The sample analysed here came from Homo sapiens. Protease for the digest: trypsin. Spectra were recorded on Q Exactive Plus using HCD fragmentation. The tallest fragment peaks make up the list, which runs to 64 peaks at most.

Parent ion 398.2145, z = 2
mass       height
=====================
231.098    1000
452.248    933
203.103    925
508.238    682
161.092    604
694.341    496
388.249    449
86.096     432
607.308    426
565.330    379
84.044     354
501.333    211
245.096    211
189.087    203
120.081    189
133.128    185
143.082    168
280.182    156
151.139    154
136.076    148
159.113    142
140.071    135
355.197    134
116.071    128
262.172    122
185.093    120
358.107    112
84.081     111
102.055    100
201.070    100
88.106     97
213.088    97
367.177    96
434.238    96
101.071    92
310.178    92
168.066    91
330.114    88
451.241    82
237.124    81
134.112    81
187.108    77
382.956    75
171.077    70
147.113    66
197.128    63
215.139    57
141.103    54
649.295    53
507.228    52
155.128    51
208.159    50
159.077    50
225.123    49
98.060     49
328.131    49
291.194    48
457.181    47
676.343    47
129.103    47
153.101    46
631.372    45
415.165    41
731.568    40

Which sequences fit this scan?
TEIPM(ox)GK(+4)
Conf.: 99%

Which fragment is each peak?
84.044 -> imm(E-H2O), 86.096 -> imm(L/I), 102.055 -> imm(E), 133.128 -> y1-H2O, 134.112 -> y1-NH3, 151.139 -> y1, 203.103 -> a2, 208.159 -> y2, 213.088 -> b2-H2O, 231.098 -> b2, 291.194 -> y3-CH4SO, 355.197 -> y3, 388.249 -> y4-CH4SO, 434.238 -> y4-H2O, 452.248 -> y4, 501.333 -> y5-CH4SO, 565.330 -> y5

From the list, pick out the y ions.
y1, y2, y3, y4 and y5.

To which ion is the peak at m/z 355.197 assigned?
m/z 355.197 is assigned as y3, that is, the last 3 residues (MGK), charge 1+.

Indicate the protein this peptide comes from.
Lipoyl synthase, mitochondrial (LIAS, O43766), residues 82 to 88.

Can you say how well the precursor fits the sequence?
Using the theoretical m/z of 398.2146, one obtains an error of -0.2 ppm.